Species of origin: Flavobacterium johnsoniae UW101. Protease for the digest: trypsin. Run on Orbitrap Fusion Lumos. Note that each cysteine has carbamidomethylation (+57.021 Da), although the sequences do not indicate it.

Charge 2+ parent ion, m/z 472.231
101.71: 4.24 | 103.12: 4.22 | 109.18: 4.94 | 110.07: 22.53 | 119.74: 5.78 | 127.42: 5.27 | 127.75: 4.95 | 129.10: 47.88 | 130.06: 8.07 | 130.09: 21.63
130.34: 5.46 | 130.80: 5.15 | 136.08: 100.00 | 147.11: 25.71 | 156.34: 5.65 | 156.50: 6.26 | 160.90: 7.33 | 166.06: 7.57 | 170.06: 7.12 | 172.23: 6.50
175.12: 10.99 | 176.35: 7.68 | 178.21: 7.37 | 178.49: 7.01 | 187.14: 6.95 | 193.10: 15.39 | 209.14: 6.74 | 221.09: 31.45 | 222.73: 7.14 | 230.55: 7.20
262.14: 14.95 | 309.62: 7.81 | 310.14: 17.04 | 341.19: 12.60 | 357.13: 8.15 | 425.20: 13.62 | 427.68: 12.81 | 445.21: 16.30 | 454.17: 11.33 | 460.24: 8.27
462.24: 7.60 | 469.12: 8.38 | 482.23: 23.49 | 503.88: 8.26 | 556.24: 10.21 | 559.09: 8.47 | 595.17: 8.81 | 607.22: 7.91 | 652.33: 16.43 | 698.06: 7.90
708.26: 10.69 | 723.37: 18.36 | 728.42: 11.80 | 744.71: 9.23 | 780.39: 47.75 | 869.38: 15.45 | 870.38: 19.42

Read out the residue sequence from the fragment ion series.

The precursor at m/z 472.231, charge 2+, has a neutral mass of 942.447 Da.

From a start of water plus a proton (19.018), the y ions read from the C-terminal end:
y1 147.11: +128.09 = K
y2 262.14: +115.03 = D
y3 425.20: +163.06 = Y
y4 482.23: +57.03 = G
y6 652.33: +170.10 = a gap consistent with A + V, or G + L/I
y7 723.37: +71.04 = A
y8 780.39: +57.02 = G
From the end of the y ladder to the whole peptide (MH+): 163.06 = Y

With a proton (1.007) as the starting point, the b ladder from the N-terminus reads:
b2 221.09: +220.08 = a gap consistent with G + Y
b(n) 462.24: +241.15 = a gap consistent with L/I + Q

Reading, N- to C-terminus: YGA<170.10>GYDK (unresolved stretches are given as masses).

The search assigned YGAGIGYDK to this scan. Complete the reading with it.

- GI: calculated 170.106, observed 170.10
Calculated mass 942.445 Da; observed 942.447 Da.

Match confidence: 0.99
Matched peaks:
147.11,y(1)
262.14,y(2)
425.20,y(3)
482.23,y(4)
652.33,y(6)
723.37,y(7)
780.39,y(8)
221.09,b(2)
462.24,b(5)
129.10,y(1)-H2O
130.09,y(1)-NH3
193.10,a(2)
136.08,immonium Y